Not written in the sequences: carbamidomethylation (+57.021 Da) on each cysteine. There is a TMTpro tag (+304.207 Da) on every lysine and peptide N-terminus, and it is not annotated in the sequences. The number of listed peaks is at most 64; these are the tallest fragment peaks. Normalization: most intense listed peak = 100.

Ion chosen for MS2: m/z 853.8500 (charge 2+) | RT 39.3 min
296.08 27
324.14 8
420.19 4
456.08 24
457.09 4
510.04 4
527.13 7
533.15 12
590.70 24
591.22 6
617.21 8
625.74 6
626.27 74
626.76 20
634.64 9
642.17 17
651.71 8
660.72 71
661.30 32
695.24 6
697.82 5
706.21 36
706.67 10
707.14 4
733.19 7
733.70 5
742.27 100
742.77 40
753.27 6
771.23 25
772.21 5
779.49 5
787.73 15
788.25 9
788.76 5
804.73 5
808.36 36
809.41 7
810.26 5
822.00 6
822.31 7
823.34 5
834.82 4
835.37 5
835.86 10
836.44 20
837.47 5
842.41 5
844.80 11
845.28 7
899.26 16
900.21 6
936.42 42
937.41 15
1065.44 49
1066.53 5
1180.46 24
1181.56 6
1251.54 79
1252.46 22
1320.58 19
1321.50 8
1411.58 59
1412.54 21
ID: DCDLQEDACYN
Assignment confidence: 99%
Runners-up: none close
Modified residues: only the fixed ones
Monoisotopic mass: 1705.6884 Da
Precursor error: -1.8 ppm
Bonds covered: 8 of 10
Measured neutral mass: 1705.685 Da
Cleavage: one end was not made by the enzyme
Annotated peaks: y2 296.08 | b1 420.19 | y3 456.08 | y3+i 457.09 | y4-NH3 510.04 | y4 527.13 | y5 642.17 | b3 695.24 | y6-H2O 753.27 | y6 771.23 | y6+i 772.21 | b4 808.36 | b4+i 809.41 | prec-H2O²⁺ 844.80 | y7 899.26 | y7+i 900.21 | b5 936.42 | b5+i 937.41 | b6 1065.44 | b6+i 1066.53 | b7 1180.46 | b7+i 1181.56 | b8 1251.54 | b8+i 1252.46 | b9 1411.58 | b9+i 1412.54

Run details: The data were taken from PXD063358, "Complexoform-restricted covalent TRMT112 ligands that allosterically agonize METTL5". This sample is of Homo sapiens origin. Sample details: strain: Ramos; material: cells; extract: streptavidin enrichment of probe-labelled proteins (protein-directed ABPP); method: TMT multiplex, MS3, Orbitrap; multiplexed conditions: DMSO or competitors FWG-1A, FWG-1B, FWG-2A, FWG-2B (50 µM, 3 h) followed by alkyne probes FWG-3A, FWG-3B, FWG-4A, FWG-4B (10 µM, 1 h); fraction: 01. The peptides come from proteins digested with trypsin. Acquired with CID fragmentation. Fragment m/z values are accurate only to about 0.5.